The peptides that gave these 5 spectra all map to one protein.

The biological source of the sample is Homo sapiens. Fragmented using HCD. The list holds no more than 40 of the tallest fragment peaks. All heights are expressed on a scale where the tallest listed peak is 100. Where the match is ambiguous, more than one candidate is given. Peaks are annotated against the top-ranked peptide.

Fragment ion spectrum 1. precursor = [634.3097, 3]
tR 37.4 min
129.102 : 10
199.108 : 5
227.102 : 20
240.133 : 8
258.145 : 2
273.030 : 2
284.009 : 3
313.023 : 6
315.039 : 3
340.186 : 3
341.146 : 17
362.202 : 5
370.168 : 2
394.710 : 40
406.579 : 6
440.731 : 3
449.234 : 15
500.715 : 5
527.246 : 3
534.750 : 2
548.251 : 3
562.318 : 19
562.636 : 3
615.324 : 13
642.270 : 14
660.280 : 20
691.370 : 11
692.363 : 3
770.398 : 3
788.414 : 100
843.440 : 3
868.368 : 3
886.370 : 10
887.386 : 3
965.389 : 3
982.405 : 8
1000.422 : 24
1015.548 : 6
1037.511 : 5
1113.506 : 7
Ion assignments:
- y3 +SQK, 362.202
- y4 +S, 449.234
- y5 +I, 562.318
- y6 +E, 691.370
- y7 +P, 788.414
- y7^2, 394.710
- y9 +NL, 1015.548
- b2 +Q(+0.98)K, 258.145
- b6, 660.280
- b8 +PE, 886.370
- b9 +N, 1000.422
- b9^2, 500.715
- b10 +L, 1113.506
- y1-18, 129.102
- y7-18, 770.398
- b2-18, 240.133
- b5-18, 527.246
- b6-18, 642.270
- b7-18^2, 370.168
- b8-18, 868.368
- b9-18, 982.405
- b10-18^2, 548.251
- int(PE-28), 199.108
- int(PE), 227.102
- int(LPE), 340.186
- int(PEN), 341.146
Putative IDs:
1. Q(+0.98)KADTDPENLPEISSQK (99%)

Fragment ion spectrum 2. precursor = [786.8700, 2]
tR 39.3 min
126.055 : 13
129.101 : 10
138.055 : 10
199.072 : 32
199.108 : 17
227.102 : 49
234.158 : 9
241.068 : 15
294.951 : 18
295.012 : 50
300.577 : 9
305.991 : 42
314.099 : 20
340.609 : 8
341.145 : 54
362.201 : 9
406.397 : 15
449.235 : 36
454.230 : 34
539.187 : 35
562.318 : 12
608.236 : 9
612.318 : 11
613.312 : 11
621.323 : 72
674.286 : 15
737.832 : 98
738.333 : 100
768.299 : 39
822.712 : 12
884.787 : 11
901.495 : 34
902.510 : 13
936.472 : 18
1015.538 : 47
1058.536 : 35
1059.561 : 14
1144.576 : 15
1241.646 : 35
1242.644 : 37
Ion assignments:
- y3 +SQK, 362.201
- y4 +S, 449.235
- y5 +I, 562.318
- y8 +LPE, 901.495
- y9 +N, 1015.538
- y10 +E, 1144.576
- y11 +P, 1241.646
- y11^2, 621.323
- y1-18, 129.101
- y11-18^2, 612.318
- b2-18, 199.072
- b3-18, 314.099
- b7-17, 768.299
- int(PEN), 341.145
- int(PENL), 454.230
- y11 iso1, 1242.644
Putative IDs:
1. DTDPENLPEISSQK (99%)

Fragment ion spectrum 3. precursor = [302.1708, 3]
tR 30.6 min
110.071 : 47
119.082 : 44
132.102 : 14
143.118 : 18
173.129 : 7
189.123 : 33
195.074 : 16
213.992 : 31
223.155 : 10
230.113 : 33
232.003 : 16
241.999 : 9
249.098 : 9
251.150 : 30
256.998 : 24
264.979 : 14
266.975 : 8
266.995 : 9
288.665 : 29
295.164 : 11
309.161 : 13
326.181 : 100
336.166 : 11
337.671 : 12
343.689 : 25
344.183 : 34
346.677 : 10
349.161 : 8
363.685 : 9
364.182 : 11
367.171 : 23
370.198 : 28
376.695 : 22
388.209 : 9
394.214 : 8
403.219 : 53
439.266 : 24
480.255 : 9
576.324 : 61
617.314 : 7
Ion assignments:
- y1 +L, 132.102
- y2 +G, 189.123
- y3 +H, 326.181
- y4 +I, 439.266
- y5 +H, 576.324
- y5^2, 288.665
- y7^2 +TQ, 403.219
- y6-17^2, 344.183
- y7-18^2, 394.214
- a2, 173.129
- int(HI-28), 223.155
- int(TQ), 230.113
- int(HI), 251.150
- int(TQH-18), 349.161
- int(TQH), 367.171
- int(HIH), 388.209
- int(TQHI), 480.255
- immonium H, 110.071
Putative IDs:
1. VTQHIHGL (99%)

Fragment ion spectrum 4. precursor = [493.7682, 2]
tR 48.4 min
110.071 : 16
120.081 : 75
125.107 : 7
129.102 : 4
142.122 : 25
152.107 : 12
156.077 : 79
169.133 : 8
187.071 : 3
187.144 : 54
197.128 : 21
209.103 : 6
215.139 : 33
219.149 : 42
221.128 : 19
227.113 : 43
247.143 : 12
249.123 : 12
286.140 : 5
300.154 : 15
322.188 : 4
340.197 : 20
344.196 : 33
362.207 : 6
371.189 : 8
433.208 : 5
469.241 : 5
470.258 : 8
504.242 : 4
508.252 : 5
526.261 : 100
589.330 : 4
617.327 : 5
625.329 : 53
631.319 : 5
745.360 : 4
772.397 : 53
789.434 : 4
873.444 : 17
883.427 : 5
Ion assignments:
- y1 +H, 156.077
- y2 +A, 227.113
- y3 +L, 340.197
- y4 +E, 469.241
- y5 +G, 526.261
- y6 +V, 625.329
- y7 +F, 772.397
- y8 +T, 873.444
- b2 +LT, 215.139
- b3 +F, 362.207
- y2-18, 209.103
- y3-18, 322.188
- y5-18, 508.252
- b2-18, 197.128
- b3-18, 344.196
- a2, 187.144
- int(GE), 187.071
- int(FV-28), 219.149
- int(TF-28), 221.128
- int(FV), 247.143
- int(TF), 249.123
- int(VGE), 286.140
- int(GEL), 300.154
- int(GELA), 371.189
- int(FVGE), 433.208
- immonium H, 110.071
- immonium F, 120.081
Putative IDs:
1. LTFVGELAH (99%)

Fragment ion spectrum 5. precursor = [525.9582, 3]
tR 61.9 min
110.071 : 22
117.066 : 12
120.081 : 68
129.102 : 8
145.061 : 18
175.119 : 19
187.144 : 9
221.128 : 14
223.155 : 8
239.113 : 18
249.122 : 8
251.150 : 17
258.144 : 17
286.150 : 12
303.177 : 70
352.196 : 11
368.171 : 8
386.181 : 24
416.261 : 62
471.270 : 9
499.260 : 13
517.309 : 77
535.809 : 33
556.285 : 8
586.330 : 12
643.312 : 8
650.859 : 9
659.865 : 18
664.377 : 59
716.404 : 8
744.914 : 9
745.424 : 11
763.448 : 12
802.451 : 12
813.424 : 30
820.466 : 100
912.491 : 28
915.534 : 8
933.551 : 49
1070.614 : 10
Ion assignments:
- y1 +R, 175.119
- y3 +GA, 303.177
- y4 +L, 416.261
- y5 +T, 517.309
- y6 +F, 664.377
- y7 +V, 763.448
- y8 +G, 820.466
- y9 +L, 933.551
- y10 +H, 1070.614
- y10^2, 535.809
- y11^2 +T, 586.330
- y12^2 +F, 659.865
- y13^2 +L, 716.404
- y14^2 +G, 744.914
- b2 +SG, 145.061
- b3 +L, 258.144
- b8, 813.424
- b9 +V, 912.491
- y3-17, 286.150
- y8-18, 802.451
- y9-18, 915.534
- y12-18^2, 650.859
- a2, 117.066
- int(FT-28), 221.128
- int(HL-28), 223.155
- int(TH), 239.113
- int(FT), 249.122
- int(HL), 251.150
- int(THL), 352.196
- int(FTH-18), 368.171
- int(FTH), 386.181
- immonium H, 110.071
- immonium F, 120.081
Putative IDs:
1. SGLFTHLGVFTLGAR (99%)

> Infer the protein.
Endoplasmic reticulum mannosyl-oligosaccharide 1,2-alpha-mannosidase (MAN1B1, Q9UKM7).

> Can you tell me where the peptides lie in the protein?
QKADTDPENLPEISSQK (140-156), DTDPENLPEISSQK (143-156), VTQHIHGL (424-431), SGLFTHLGVFTLGAR (447-461), LTFVGELAH (507-515).

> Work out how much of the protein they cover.
They cover 7% of the protein, 49 of its 699 residues.